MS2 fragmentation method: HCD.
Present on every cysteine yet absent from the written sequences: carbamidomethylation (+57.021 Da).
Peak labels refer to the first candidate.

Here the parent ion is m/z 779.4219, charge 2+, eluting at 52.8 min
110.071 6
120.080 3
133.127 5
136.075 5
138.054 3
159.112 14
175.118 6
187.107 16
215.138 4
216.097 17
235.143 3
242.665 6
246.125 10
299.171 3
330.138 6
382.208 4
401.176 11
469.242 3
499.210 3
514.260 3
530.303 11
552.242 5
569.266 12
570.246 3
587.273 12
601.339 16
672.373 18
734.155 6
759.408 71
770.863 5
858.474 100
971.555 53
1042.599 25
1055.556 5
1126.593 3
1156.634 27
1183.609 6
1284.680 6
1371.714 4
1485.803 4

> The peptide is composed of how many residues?
16 amino acid residues.

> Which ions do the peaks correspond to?
y1 +R 175.118
y5 530.303
y6 +A 601.339
y7 +A 672.373
y8 +S 759.408
y9 +V 858.474
y10 +I 971.555
y11 +A 1042.599
y12 +N 1156.634
y13 +Q 1284.680
y14 +S 1371.714
b2 +SV 187.107
b6 587.273
b5-NH3 499.210
b6-H2O 569.266
b6-NH3 570.246
a2 159.112
internal SQ 216.097
internal NAI 299.171
internal SQN 330.138
internal SQNA 401.176

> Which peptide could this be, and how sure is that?
1. SVSQNAIVSAAGNIAR (99%)

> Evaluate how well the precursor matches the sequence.
The m/z calculates to 779.4208, so the error is +1.4 ppm.

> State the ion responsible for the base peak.
That peak, m/z 858.474, is y9: the last 9 residues (VSAAGNIAR), charge 1+.

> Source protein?
Nuclear pore complex protein Nup155 (NUP155, O75694), residues 317 to 332.